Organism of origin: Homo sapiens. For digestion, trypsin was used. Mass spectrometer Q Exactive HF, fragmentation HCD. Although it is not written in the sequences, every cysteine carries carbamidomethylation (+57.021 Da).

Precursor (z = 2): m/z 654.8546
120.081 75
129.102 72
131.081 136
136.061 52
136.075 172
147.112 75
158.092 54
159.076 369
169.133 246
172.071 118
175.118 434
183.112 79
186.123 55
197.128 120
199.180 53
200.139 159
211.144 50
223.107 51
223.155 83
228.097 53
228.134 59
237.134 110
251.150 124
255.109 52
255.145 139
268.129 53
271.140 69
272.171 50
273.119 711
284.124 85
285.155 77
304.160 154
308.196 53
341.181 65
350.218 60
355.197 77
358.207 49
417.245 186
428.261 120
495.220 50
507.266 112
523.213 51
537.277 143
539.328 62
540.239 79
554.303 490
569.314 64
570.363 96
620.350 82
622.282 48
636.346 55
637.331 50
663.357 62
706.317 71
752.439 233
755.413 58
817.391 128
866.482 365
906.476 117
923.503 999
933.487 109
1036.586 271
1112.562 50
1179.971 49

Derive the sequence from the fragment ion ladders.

The precursor's neutral mass is 1307.695 Da, given m/z 654.8546 and charge 2+.

y ladder from the C-terminus, baseline water + proton = 19.018:
y1 175.118: +156.100 = R
y2 304.160: +129.042 = E
y3 417.245: +113.085 = L/I
y4 554.303: +137.058 = H
y6 752.439: +198.136 = tentatively V + V
y7 866.482: +114.043 = N
y8 923.503: +57.021 = G
y9 1036.586: +113.083 = L/I
Subtracting the last y ion from MH+: 272.12 = an open gap

b ions in order from the N-terminus, measured from a proton (1.007):
b2 159.076: +158.069 = a gap that fits A + S, or G + T (order open)
b3 273.119: +114.043 = N

Result: (158.069 Da)NLGN(198.136 Da)HLER, incomplete where a mass is shown. L = Leu or Ile.

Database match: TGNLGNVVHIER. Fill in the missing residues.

TG weighs 158.069, for the gap of 158.069.
VV weighs 198.137, for the gap of 198.136.
Its calculated mass is 1307.695 Da, and the precursor gives 1307.695.

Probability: 0.99
Annotated peaks:
131.081: a2
158.092: y1-NH3
159.076: b2
172.071: int(GN)
175.118: y1
200.139: int(NL-CO)
223.155: int(HI-CO)
228.134: int(NL)
237.134: int(VH)
251.150: int(HI)
255.109: b3-H2O
271.140: int(GNV)
273.119: b3
285.155: int(GNL)
304.160: y2
350.218: int(VHI)
417.245: y3
537.277: y4-NH3
540.239: b6-NH3
554.303: y4
636.346: y5-NH3
752.439: y6
866.482: y7
906.476: y8-NH3
923.503: y8
1036.586: y9